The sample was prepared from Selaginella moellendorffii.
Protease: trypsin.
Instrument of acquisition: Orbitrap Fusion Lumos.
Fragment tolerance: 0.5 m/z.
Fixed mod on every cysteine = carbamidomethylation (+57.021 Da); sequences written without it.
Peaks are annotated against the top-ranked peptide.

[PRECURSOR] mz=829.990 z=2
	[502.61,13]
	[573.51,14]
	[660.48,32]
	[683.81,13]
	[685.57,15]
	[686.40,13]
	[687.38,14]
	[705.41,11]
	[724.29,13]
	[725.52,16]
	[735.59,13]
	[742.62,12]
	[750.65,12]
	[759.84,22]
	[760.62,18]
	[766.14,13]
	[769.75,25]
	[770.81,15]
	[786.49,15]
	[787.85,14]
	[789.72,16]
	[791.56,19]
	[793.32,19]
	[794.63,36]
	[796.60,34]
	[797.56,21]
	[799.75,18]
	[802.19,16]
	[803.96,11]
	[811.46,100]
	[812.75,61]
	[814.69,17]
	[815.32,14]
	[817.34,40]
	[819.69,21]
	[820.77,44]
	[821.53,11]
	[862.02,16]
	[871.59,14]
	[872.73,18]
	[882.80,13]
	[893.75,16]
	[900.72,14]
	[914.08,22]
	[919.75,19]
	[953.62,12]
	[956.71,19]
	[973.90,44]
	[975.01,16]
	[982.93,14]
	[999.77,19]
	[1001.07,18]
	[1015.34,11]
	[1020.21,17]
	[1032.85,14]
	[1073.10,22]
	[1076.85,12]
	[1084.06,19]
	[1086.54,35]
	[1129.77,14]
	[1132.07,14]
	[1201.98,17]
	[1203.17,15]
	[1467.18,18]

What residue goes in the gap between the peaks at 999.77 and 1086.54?
The difference is 86.77, which corresponds to serine (S), residue mass 87.03.

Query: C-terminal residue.
Residue: arginine (R).

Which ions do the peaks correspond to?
{"y4+": 502.61, "y5+ +A": 573.51, "y6+ +S": 660.48, "y7+ +V": 759.84, "y8+ +L": 872.73, "y9+ +T": 973.90, "y11+ +EV": 1201.98, "b9+": 900.72, "b10+ +V": 999.77, "b11+ +S": 1086.54, "y7-NH3+": 742.62, "y9-NH3+": 956.71, "precursor-H2O++": 820.77, "y9+ iso1": 975.01, "y11+ iso1": 1203.17}

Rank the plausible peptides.
LSGSLEVTLVSATLLR, 99%

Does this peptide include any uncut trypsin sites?
There are none.

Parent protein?
C2 domain-containing protein (SELMODRAFT_438513, D8QWG2), residues 97 to 112 (other genes whose proteins hold it: 1).

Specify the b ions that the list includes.
b9, b10 and b11.